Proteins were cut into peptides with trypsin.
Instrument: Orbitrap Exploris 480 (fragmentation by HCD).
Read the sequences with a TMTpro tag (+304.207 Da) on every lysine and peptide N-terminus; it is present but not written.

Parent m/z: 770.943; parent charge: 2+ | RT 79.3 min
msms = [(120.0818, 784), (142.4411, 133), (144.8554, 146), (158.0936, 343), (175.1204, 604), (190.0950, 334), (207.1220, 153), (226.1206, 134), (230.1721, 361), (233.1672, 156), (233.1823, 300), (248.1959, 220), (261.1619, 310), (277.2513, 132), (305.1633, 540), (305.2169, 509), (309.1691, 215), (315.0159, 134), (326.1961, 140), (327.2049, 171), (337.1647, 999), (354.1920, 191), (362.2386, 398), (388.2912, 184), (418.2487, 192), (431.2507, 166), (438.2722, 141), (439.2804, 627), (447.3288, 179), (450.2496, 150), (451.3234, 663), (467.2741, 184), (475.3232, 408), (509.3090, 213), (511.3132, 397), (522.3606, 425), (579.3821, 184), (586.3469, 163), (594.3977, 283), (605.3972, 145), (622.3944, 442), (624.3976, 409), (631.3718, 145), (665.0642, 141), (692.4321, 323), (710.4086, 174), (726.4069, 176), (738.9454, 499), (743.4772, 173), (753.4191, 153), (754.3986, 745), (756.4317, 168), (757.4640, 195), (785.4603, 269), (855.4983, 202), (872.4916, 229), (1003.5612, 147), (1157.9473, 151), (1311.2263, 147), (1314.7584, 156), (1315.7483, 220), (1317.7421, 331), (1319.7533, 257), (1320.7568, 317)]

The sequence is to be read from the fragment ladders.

From precursor m/z 770.943 and charge 2+, the neutral mass comes to 1539.871 Da.

Here is the y series, read from the C-terminus and starting from water plus a proton (19.018):
y1 451.3234: +432.3056 = K(+304.21)
y2 522.3606: +71.0372 = A
y4 756.4317: +234.0711 = a mass that would fit M(+15.99) + S
Taking the last y ion from MH+ leaves 784.45 = a gap, left open

b ladder, read from the N-terminal end, beginning with a proton (1.007):
b1 362.2386: +361.2313 = G with the terminal +304.21
b2 475.3232: +113.0846 = L/I
b3 622.3944: +147.0712 = F
b4 785.4603: +163.0659 = Y
b5 872.4916: +87.0313 = S
Beyond the last b ion, up to the whole peptide (MH+, less water): 650.38 = a gap, left open

Given the precursor mass, the b ion at 872.4916 and the y ion at 522.3606 break bonds that are 147.03 apart: M(+15.99)

Calculated mass 1539.862 Da; matched peptide GIFYSM[Oxidation]AK. The masses do not tell L from I, so that choice is not read from the ladders.

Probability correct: 0.99
Identified fragments:
| m/z | ion |
|---|---|
| 120.0818 | imm. F |
| 305.2169 | cleaved tag |
| 362.2386 | b1 |
| 447.3288 | a2 |
| 451.3234 | y1 |
| 475.3232 | b2 |
| 522.3606 | y2 |
| 594.3977 | a3 |
| 605.3972 | y3-CH4SO |
| 622.3944 | b3 |
| 692.4321 | y4-CH4SO |
| 738.9454 | parent-CH4SO++ |
| 756.4317 | y4 |
| 757.4640 | a4 |
| 785.4603 | b4 |
| 855.4983 | y5-CH4SO |
| 872.4916 | b5 |